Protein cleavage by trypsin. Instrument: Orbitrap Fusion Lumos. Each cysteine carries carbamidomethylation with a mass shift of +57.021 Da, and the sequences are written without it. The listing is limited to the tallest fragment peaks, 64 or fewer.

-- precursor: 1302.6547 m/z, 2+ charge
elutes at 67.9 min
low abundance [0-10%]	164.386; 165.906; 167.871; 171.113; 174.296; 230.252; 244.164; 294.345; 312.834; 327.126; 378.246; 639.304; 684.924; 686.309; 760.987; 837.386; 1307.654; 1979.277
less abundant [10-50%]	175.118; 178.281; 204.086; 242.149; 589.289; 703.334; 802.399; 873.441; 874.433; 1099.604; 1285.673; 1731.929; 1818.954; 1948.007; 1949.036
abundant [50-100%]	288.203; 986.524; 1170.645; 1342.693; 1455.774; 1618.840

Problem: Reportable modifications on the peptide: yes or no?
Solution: Negative.

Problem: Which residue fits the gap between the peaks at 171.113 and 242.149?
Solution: Spacing 71.036 -> alanine (A), residue mass 71.037.

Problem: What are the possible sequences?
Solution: GLAADQTESLYIGDAILAVNGEDLR (fairly confident, 90%)

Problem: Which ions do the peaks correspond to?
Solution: y13 at 1342.693, y2 at 288.203, y15 at 1618.840, y11 at 1170.645, y14 at 1455.774, y9 at 986.524, y6 at 703.334, y8 at 873.441, y7 at 802.399, y17 at 1818.954, y5 at 589.289, b3 at 242.149, y16 at 1731.929, y18 at 1948.007, y10 at 1099.604, y12 at 1285.673, y1 at 175.118, y6-NH3 at 686.309, b2 at 171.113, b7-H2O at 639.304

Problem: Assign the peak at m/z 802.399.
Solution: m/z 802.399 is labelled y7, which refers to the last 7 residues (VNGEDLR), charge 1+.

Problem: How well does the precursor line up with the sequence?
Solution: By calculation the m/z is 1302.6612, which means an error of -5.0 ppm.